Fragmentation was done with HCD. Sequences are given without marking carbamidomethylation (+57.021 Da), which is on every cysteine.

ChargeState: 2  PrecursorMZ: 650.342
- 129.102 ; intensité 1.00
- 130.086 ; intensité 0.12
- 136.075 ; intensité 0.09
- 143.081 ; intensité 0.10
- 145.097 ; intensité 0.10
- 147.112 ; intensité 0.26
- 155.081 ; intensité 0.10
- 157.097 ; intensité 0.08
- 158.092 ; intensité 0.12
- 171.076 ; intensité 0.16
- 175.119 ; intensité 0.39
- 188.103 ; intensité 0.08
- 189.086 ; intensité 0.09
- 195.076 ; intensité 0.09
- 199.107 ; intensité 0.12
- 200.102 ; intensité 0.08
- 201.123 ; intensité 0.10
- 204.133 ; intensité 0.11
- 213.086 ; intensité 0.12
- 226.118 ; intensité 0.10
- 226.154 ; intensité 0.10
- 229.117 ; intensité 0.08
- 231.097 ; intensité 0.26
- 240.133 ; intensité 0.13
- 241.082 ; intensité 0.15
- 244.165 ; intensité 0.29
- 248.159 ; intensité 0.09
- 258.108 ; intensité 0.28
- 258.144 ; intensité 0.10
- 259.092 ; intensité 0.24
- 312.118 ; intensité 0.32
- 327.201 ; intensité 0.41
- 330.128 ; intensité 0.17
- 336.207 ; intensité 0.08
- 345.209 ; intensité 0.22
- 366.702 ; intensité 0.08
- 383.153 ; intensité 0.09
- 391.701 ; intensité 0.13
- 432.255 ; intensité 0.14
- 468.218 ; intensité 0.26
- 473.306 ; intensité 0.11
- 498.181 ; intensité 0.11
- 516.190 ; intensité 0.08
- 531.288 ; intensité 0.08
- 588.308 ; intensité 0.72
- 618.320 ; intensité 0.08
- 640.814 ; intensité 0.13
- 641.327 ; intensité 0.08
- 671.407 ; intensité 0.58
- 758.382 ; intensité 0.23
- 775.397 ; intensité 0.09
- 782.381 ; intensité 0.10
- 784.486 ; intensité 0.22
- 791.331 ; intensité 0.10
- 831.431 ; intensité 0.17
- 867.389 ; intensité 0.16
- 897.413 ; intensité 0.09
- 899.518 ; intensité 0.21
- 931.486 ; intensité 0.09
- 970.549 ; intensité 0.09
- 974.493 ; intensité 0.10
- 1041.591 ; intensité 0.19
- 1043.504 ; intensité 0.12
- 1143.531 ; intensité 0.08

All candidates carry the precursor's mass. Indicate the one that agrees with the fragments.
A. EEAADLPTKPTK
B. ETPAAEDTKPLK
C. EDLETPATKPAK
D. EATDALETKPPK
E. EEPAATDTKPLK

Answer: A, EEAADLPTKPTK.

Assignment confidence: 0.99
Marked peaks: 147.11 y1, 248.16 y2, 345.21 y3, 473.31 y4, 671.41 y6, 336.21 y6++, 784.49 y7, 899.52 y8, 970.55 y9, 1041.59 y10, 259.09 b2, 330.13 b3, 516.19 b5, 129.10 y1-H2O, 130.09 y1-NH3, 327.20 y3-H2O, 241.08 b2-H2O, 312.12 b3-H2O, 383.15 b4-H2O, 498.18 b5-H2O, 231.10 a2, 641.33 precursor-H2O++, 258.11 AAD internal